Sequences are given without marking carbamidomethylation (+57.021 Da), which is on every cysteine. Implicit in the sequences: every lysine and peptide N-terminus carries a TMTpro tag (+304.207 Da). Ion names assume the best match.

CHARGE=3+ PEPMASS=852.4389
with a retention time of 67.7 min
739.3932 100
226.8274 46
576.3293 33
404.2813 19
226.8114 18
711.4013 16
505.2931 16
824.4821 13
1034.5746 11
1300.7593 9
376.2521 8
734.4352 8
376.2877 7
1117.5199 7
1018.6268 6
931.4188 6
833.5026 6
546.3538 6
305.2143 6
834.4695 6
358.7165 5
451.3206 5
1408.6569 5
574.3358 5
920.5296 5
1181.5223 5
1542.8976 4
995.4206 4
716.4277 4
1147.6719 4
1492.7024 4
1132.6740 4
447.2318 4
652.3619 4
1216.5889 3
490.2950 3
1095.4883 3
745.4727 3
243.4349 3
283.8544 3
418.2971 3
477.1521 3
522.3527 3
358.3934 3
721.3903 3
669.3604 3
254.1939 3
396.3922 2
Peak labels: {"cleaved tag": 305.2143, "b(1)": 418.2971, "y(4)": 447.2318, "b(2)": 546.3538, "b(4)-H2O": 716.4277, "b(4)": 734.4352, "b(5)": 833.5026, "b(6)": 920.5296, "y(9)-CH4SO": 931.4188, "y(9)": 995.4206, "b(7)": 1034.5746, "y(11)-CH4SO": 1117.5199, "b(8)": 1147.6719, "y(11)": 1181.5223, "y(12)-CH4SO": 1216.5889, "y(13)": 1408.6569, "b(12)-H2O": 1542.8976}
Sequence: LQSTVSNIQVSVENM[+15.9949]SAANSR (99%)
Mods: oxidation on M15
Elemental formula: C98[13C]7H180N30[15N]2O39S
Precursor error: -1.3 ppm
Share of listed intensity explained: 20%
Backbone bonds with an ion: 10 of 20
Protein: Flagellin (flaA, Q6MQQ2)
Location: 215-235
Measured neutral mass: 2554.295 Da
Residues the ladder does not order: S3-T4, Q9-V10, S11-V12, E13-A17, A18-R21

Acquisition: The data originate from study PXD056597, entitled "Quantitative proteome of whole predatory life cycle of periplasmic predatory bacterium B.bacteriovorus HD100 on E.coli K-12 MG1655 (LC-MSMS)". Sample species: Bdellovibrio bacteriovorus HD100. Conditions of this sample: strain: HD100 and K-12 MG1655; material: cell pellet; genotype: wild type; medium: Ca/HEPES buffer. The proteins underwent trypsin digestion. Data were collected on Orbitrap Fusion Lumos.